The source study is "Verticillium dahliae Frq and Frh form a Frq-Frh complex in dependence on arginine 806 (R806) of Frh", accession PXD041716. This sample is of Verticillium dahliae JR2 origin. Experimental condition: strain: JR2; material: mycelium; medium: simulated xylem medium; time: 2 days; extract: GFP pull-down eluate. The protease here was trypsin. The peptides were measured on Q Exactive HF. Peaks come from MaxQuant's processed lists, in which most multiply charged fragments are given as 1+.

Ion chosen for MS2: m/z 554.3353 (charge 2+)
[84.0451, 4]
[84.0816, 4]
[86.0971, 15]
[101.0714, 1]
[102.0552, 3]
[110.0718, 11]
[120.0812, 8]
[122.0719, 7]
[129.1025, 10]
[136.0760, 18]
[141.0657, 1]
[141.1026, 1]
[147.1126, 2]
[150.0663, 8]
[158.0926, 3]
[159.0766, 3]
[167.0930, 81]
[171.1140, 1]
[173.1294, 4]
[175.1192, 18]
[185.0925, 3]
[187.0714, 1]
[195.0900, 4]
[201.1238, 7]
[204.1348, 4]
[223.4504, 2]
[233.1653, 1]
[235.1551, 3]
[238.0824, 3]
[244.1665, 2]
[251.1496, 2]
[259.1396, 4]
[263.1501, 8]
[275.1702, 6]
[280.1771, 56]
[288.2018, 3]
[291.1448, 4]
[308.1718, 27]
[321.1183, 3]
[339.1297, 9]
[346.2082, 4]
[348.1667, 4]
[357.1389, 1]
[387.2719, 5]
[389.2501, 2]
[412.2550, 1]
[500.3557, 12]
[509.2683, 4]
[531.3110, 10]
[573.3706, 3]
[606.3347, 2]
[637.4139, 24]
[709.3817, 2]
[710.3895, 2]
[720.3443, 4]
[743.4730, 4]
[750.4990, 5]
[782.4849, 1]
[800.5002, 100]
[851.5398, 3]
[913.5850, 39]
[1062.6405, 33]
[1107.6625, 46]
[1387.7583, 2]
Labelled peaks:
mz,ion
86.0971,immonium L/I
110.0718,immonium H
158.0926,y1-NH3
167.0930,a1
171.1140,LG internal
175.1192,y1
259.1396,y2-NH3
280.1771,a2
308.1718,b2
389.2501,y3
573.3706,y5
606.3347,b6
743.4730,y7
782.4849,y8-H2O
800.5002,y8
913.5850,y9
1107.6625,prec
Sequence: H[Carbamidomethyl]LGGLAIITR
Chance of being right: 55%
Not ruled out: [Carbamidomethyl]-HLGGLAIITR [35%]
Localization is not certain.
Neutral mass: 1106.656 Da